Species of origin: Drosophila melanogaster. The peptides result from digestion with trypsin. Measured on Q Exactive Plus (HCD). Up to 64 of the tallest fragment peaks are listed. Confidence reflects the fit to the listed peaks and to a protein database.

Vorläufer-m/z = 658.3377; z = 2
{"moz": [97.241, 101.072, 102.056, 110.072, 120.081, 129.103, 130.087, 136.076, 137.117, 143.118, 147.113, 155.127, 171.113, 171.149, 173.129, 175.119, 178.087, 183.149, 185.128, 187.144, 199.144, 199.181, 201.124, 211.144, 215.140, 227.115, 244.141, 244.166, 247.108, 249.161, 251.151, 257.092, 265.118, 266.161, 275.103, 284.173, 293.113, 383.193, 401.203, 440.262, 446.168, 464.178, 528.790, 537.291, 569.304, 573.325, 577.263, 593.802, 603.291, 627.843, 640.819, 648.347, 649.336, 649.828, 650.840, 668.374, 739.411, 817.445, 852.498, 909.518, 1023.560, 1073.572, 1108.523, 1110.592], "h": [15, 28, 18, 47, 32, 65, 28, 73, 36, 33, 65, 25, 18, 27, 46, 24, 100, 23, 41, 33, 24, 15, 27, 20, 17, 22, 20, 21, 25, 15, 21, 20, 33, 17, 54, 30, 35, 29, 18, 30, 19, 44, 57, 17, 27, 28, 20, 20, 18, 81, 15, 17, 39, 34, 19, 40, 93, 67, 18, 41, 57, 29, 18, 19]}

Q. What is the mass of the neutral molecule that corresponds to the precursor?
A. That works out to 1314.661 Da: (m/z − 1.00728) × 2.

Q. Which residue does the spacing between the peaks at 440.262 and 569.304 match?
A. The gap comes to 129.042. The residue that fits is glutamate (E), residue mass 129.043.

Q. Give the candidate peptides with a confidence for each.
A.
1. [Acetyl]-YSNGLAVEGVHK (0.90)

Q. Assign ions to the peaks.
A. 147.113 -> y1; 284.173 -> y2; 440.262 -> y4; 569.304 -> y5; 668.374 -> y6; 739.411 -> y7; 852.498 -> y8; 909.518 -> y9; 1023.560 -> y10; 1110.592 -> y11; 293.113 -> b2; 464.178 -> b4; 577.263 -> b5; 129.103 -> y1-18; 130.087 -> y1-17; 266.161 -> y2-18; 275.103 -> b2-18; 446.168 -> b4-18; 178.087 -> a1; 265.118 -> a2; 649.336 -> parent-18^2; 649.828 -> parent-17^2; 143.118 -> int(GL-28); 171.113 -> int(GL); 185.128 -> int(LA); 102.056 -> E immonium; 110.072 -> H immonium; 136.076 -> Y immonium

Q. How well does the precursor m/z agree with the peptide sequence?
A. The calculated m/z is 658.3357, so the error is +3.1 ppm.

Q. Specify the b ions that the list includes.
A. b2, b4 and b5.